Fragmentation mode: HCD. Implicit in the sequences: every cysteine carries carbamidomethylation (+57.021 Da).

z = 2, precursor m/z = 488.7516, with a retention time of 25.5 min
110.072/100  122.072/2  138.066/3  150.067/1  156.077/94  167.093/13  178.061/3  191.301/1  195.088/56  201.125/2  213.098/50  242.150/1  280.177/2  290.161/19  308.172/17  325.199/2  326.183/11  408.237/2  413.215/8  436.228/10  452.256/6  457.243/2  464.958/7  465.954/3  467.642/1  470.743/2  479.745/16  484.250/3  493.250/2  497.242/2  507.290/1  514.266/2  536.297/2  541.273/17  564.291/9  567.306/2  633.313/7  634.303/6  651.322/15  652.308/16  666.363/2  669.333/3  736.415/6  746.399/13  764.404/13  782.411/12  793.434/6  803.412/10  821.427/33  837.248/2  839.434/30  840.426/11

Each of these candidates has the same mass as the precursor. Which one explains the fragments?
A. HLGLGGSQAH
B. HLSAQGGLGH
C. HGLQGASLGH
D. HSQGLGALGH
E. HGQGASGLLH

C fits best.

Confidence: 0.99
Peak identities:
Imm-H 110.072
y1 156.077
b2 195.088
y2 213.098
b9 821.427
y9 839.434
b3-H2O 290.161
y6 541.273
b3 308.172
p-H2O^2 479.745
y7-NH3 652.308
b7 651.322
a2 167.093
b8 764.404
b8-H2O 746.399
y8 782.411
y3 326.183
b4 436.228
b9-H2O 803.412
b6 564.291
y4 413.215
b7-H2O 633.313
a9 793.434
a8 736.415
y1-H2O 138.066
y7 669.333
y5 484.250
a6 536.297
a3 280.177
b5 493.250
a4 408.237
internal-SL 201.125
internal-LQ 242.150